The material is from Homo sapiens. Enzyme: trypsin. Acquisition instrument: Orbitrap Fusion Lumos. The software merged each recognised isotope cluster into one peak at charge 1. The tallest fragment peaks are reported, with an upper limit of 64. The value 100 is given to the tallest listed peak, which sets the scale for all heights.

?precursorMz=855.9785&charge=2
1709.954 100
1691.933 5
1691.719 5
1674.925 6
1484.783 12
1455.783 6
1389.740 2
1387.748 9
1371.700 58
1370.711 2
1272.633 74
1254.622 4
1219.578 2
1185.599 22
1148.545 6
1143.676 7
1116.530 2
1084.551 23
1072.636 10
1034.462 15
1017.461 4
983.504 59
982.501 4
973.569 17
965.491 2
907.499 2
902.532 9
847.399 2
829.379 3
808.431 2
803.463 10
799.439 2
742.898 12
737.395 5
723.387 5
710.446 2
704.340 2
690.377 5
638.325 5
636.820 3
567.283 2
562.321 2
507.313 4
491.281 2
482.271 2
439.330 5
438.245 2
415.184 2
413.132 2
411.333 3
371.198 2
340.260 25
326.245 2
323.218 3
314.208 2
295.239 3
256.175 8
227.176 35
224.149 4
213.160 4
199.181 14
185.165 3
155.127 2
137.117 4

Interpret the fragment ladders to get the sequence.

Given a precursor m/z of 855.9785 and a charge of 2+, the neutral mass equals 1709.942 Da.

y ions: C-terminus first, starting mass water plus a proton (19.018):
y1 155.127: +136.109 = K(+8.01)
y2 256.175: +101.048 = T
y? 507.313: +251.138 = an unresolved gap
y? 723.387: +216.074 = a gap consistent with C + L/I, or D + T, or E + S
y? 983.504: +260.117 = a gap consistent with L/I + M(+15.99), or P + Y
y? 1084.551: +101.047 = T
y? 1185.599: +101.048 = T
y? 1272.633: +87.034 = S
y? 1371.700: +99.067 = V
y? 1484.783: +113.083 = L/I
Interval from the last y ion to the full peptide (MH+): 226.17 = a gap consistent with L/I + L/I

b-ion series, N-terminus onward, starting at 1.007 (a proton):
b2 227.176: +226.169 = a gap consistent with L/I + L/I
b3 340.260: +113.084 = L/I
b4 439.330: +99.070 = V
b? 1455.783: +1016.453 = an unresolved gap
Last b ion to whole peptide (MH+, less water): 237.16 = an unresolved gap

The steps fix {226.169}LVSTT{260.117}{216.074}{251.138}TK[+8.0142], where a mass stands for residues that they leave open. L stands for leucine or isoleucine, which have the same mass.

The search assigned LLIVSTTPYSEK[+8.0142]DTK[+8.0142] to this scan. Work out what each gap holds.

226.169 = LL (calculated 226.168)
260.117 = PY (calculated 260.116)
216.074 = SE (calculated 216.075)
251.138 = K[+8.0142]D (calculated 251.136)
Its calculated mass is 1709.942 Da, and the precursor gives 1709.942.

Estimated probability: 99%
Ions assigned: y11 1272.633; y8 983.504; y12 1371.700; b2 227.176; b3 340.260; y9 1084.551; y10 1185.599; a2 199.181; y13++ 742.898; y13 1484.783; y2 256.175; b13 1455.783; b4 439.330; y6 723.387; y11-H2O 1254.622; y1-H2O 137.117; internal IV 213.160; y4 507.313; y11++ 636.820; a4 411.333; internal IV-CO 185.165; y14++ 799.439; y1 155.127; y8-H2O 965.491; internal LIV 326.245; b7-H2O 710.446